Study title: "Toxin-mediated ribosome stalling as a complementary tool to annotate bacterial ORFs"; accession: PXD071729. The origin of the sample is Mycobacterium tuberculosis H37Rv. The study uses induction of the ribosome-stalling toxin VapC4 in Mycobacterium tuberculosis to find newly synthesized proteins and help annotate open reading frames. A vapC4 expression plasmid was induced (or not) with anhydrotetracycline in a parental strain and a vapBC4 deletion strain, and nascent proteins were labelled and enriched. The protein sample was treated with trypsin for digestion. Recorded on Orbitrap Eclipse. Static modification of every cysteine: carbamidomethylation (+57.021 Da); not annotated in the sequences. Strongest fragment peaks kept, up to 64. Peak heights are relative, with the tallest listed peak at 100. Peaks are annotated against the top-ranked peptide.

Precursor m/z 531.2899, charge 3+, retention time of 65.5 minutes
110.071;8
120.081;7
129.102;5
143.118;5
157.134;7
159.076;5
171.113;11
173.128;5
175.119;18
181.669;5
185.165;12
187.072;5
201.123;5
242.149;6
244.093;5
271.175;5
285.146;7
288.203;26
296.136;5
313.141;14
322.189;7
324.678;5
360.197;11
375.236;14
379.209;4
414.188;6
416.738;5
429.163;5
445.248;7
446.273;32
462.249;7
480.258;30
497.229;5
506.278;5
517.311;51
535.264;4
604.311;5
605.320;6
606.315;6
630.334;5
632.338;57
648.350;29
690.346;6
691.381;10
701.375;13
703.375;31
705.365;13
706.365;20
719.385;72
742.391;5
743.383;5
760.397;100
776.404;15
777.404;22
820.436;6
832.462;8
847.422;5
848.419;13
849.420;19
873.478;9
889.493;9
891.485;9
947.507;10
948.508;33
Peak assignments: 175.119 -> y1 +R; 288.203 -> y2 +I; 375.236 -> y3 +S; 446.273 -> y4 +A; 517.311 -> y5 +A; 632.338 -> y6 +D; 703.375 -> y7 +A; 760.397 -> y8 +G; 873.478 -> y9 +L; 322.189 -> b3 +ALH; 379.209 -> b4 +G; 480.258 -> b5 +T; 648.350 -> b7 +PA; 324.678 -> b7++; 719.385 -> b8 +A; 360.197 -> b8++; 832.462 -> b9 +L; 416.738 -> b9++; 889.493 -> b10 +G; 445.248 -> b10++; 271.175 -> y2-NH3; 742.391 -> y8-H2O; 462.249 -> b5-H2O; 630.334 -> b7-H2O; 701.375 -> b8-H2O; 157.134 -> a2; 143.118 -> int(LG-CO); 159.076 -> int(GT); 171.113 -> int(LG); 173.128 -> int(SI-CO); 187.072 -> int(AD); 201.123 -> int(SI); 242.149 -> int(ALG); 244.093 -> int(GAD); 296.136 -> int(HGT); 110.071 -> immonium H
Putative peptide: ALHGTPAALGADAASIR (prob. 0.99)
Modifications: none
Chemical formula: C68H114N22O22
Calculated monoisotopic mass: 1590.8478 Da
Matched intensity: 69%
Bonds covered: 13 of 16
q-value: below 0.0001
Protein: Uncharacterized protein Rv0906 (Rv0906, P9WKP3)
Organism: Mycobacterium tuberculosis
Observed mass: 1590.848 Da